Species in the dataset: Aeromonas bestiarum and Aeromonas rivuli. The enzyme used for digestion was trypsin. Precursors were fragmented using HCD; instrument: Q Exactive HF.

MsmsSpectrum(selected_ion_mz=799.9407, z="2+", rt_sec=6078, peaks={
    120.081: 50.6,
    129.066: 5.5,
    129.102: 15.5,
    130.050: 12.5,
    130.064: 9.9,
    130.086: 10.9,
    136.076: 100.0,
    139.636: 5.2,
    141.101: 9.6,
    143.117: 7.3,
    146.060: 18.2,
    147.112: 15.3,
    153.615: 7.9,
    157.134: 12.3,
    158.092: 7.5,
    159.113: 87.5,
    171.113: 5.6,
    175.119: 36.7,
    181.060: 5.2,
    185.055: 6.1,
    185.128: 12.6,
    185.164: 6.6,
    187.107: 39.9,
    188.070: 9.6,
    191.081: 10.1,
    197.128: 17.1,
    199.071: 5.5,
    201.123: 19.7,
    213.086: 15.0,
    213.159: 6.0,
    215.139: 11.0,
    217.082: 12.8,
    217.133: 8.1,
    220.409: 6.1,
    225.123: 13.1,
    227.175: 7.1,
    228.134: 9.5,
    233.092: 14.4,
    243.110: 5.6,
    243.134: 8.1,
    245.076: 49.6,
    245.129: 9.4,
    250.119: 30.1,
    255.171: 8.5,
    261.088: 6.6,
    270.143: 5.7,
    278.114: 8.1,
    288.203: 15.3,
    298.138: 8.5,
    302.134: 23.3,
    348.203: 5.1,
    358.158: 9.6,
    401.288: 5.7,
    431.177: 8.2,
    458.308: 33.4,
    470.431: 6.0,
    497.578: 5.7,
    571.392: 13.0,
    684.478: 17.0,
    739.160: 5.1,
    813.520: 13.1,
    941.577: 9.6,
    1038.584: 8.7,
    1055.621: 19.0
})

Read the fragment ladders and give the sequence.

For precursor m/z 799.9407 and charge 2+: neutral mass 1597.867 Da.

Starting from water plus a proton (19.018), the y series reads from the C-terminus:
y1 175.119: +156.101 = R
y2 288.203: +113.084 = L/I
y3 401.288: +113.085 = L/I
y4 458.308: +57.020 = G
y5 571.392: +113.084 = L/I
y6 684.478: +113.086 = L/I
y7 813.520: +129.042 = E
y8 941.577: +128.057 = Q
y9 1055.621: +114.044 = N
Delta (MH+ - last y): 543.25 = a gap of unknown composition

Stepping through the b ions from the N-terminus, beginning from a proton (1.007):
b2 187.107: +186.100 = maybe S + V; order not shown
b3 302.134: +115.027 = D
b4 431.177: +129.043 = E

b 431.177 plus y 1055.621 differs from the neutral mass plus two protons by 113.08 = L/I

These singly charged ions give only part of the sequence: [186.100]DELNQELLGLLR. Leu and Ile weigh the same, so both are written L.

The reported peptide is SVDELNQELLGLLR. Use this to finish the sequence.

SV accounts for the 186.100 gap (calc. 186.100).
Calculated mass 1597.868 Da; observed 1597.867 Da.

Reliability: 0.99
Ion assignments: 159.113 = a_2; 187.107 = b_2; 175.119 = y_1; 458.308 = y_4; 302.134 = b_3; 1055.621 = y_9; 684.478 = y_6; 288.203 = y_2; 813.520 = y_7; 571.392 = y_5; 358.158 = DEL internal; 941.577 = y_8; 431.177 = b_4; 158.092 = y_1-NH3; 401.288 = y_3